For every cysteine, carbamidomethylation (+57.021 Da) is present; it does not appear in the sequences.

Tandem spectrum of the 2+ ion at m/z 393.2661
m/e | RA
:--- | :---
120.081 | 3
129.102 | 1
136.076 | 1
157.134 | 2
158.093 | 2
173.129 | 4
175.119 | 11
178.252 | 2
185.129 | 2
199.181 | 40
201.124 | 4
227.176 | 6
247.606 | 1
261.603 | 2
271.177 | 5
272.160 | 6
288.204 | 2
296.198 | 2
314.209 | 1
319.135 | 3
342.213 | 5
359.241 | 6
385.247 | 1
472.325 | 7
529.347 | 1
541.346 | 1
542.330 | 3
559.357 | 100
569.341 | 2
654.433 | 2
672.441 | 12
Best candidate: LISLALR
Confidence in the match: firm
Modified residues: none; Calculated monoisotopic mass: 784.5171 Da; Share of listed intensity explained: 93%; Bond coverage: 6 of 6; Residues the ladder does not order: none
Interpreted peaks: int. LA-CO at 157.134; y1-NH3 at 158.093; int. IS-CO at 173.129; y1 at 175.119; int. LA at 185.129; a2 at 199.181; int. IS at 201.124; b2 at 227.176; y2-NH3 at 271.177; int. SLA at 272.160; y2 at 288.204; b3-H2O at 296.198; b3 at 314.209; y3-NH3 at 342.213; y3 at 359.241; int. ISLA at 385.247; y4 at 472.325; y5-H2O at 541.346; y5-NH3 at 542.330; y5 at 559.357; y6-H2O at 654.433; y6 at 672.441

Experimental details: In terms of species, the sample is from Moorella thermoacetica ATCC 39073. Experimental condition: strain: ATCC 39073. Protein cleavage by trypsin. Precursors were fragmented using HCD; instrument: Orbitrap Fusion Lumos.